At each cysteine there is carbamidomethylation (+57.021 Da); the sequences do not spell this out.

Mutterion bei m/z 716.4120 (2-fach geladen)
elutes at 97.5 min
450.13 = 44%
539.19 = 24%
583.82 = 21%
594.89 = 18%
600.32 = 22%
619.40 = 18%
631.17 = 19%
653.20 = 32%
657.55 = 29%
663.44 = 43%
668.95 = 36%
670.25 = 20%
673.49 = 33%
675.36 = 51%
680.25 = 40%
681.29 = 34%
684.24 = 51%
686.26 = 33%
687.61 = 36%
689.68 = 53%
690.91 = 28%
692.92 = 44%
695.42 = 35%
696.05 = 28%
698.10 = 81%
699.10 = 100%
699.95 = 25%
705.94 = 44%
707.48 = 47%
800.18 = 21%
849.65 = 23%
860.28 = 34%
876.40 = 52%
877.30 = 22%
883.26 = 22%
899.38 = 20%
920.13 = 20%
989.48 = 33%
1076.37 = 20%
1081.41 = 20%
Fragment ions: {"450.13": "y4", "539.19": "b6-NH3", "631.17": "y12^2 or y6-NH3", "707.48": "precursor-H2O^2", "876.40": "y8", "877.30": "y8+i", "883.26": "b9", "989.48": "y9", "1076.37": "y10", "1081.41": "b11"}
Call: LGANSILDVVVFGK (99%)
Formula: C66H110N16O19
Precursor error: -2.7 ppm
Explained intensity: 22%
Cleavages seen: 6 of 13
Stretches of unproven order: L1-N4, L7-V9, F12-K14

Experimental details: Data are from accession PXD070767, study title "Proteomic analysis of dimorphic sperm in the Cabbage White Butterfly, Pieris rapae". The sample originates from Pieris rapae rapae. The protease used was trypsin. How were the spectra acquired? On Orbitrap Fusion Lumos, using CID. The fragment scans are low resolution (about ±0.5 m/z).